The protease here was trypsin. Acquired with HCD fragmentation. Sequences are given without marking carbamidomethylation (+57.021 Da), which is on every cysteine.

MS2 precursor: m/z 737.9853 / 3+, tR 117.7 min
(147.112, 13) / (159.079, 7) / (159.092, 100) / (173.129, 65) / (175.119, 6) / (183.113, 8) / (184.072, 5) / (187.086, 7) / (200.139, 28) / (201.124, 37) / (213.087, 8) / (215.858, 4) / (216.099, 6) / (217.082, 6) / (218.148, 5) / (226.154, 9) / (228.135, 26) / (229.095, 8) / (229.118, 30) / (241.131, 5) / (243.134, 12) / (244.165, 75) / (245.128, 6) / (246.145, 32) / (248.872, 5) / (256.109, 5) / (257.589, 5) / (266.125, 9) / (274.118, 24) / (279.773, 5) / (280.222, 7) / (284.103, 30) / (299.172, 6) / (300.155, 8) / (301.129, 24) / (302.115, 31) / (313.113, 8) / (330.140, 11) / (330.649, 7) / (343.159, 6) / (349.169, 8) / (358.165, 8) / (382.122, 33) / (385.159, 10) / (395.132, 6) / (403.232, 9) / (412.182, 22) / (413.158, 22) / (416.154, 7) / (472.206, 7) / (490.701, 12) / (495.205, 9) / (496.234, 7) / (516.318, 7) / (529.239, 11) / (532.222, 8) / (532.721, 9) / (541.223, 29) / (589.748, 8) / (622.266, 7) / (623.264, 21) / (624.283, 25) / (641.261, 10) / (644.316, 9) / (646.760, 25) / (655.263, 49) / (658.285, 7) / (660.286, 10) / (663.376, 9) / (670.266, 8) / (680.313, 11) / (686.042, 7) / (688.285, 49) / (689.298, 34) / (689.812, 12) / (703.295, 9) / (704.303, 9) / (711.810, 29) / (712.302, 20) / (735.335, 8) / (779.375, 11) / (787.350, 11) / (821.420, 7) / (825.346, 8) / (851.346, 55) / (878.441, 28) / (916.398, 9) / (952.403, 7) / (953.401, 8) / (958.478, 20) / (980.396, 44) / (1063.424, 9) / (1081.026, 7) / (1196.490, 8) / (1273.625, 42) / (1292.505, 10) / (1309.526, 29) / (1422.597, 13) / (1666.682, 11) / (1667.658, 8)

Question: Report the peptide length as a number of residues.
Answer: It has 18 residues.

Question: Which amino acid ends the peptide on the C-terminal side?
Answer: N, asparagine.

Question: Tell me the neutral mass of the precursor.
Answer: A neutral mass of 2210.934 Da follows from (m/z − 1.00728) × 3.

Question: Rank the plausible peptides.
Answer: M(+15.99)AGHQFYETNNIEDWNLN
Estimated confidence: 99%

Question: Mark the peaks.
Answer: {"y2": 246.145, "b4": 413.158, "b5": 541.223, "b6": 688.285, "b7": 851.346, "b8": 980.396, "b8^2": 490.701, "b11": 1309.526, "b11^2": 655.263, "b12": 1422.597, "b12^2": 711.810, "b14": 1666.682, "y2-H2O": 228.135, "y2-NH3": 229.118, "y3-NH3": 343.159, "y4-NH3": 529.239, "b6-H2O": 670.266, "b7-CH4SO": 787.350, "b8-CH4SO": 916.398, "b9-H2O": 1063.424, "b9-H2O^2": 532.222, "b11-NH3": 1292.505, "b11-NH3^2": 646.760, "b12-NH3^2": 703.295, "a8": 952.403, "internal AGH": 266.125, "internal TNN": 330.140, "internal DWN": 416.154, "internal NIED": 472.206, "imm W": 159.092, "b9-H2O^2 iso1": 532.721, "a8 iso1": 953.401}